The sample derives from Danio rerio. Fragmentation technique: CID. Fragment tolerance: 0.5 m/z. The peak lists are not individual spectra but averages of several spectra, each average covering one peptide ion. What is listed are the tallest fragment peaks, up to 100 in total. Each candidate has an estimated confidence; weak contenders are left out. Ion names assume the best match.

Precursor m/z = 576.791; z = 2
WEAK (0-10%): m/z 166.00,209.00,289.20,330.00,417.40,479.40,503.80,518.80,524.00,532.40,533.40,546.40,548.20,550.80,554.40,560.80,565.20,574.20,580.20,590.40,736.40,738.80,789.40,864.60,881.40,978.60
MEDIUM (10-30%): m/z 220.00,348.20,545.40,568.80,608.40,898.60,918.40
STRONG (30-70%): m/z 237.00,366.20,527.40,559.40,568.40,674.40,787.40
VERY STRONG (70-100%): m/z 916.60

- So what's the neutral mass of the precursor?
  Take the m/z, subtract 1.00728, multiply what remains by 2, and you get 1151.567 Da.

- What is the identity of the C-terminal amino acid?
  Arginine (R)

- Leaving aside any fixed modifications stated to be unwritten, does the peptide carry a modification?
  The answer is no.

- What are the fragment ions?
  289.20 y2 +NR | 417.40 y3 +Q | 545.40 y4 +Q | 674.40 y5 +E | 787.40 y6 +L | 916.60 y7 +E | 527.40 y8++ +H | 237.00 b2 +VH | 366.20 b3 +E | 479.40 b4 +L | 608.40 b5 +E | 736.40 b6 +Q | 864.60 b7 +Q | 978.60 b8 +N | 898.60 y7-H2O | 348.20 b3-H2O | 590.40 b5-H2O | 546.40 y4 M+1

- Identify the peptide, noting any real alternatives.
  1. VHELEQQNR: 0.99

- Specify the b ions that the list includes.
  b2, b3, b4, b5, b6, b7 and b8.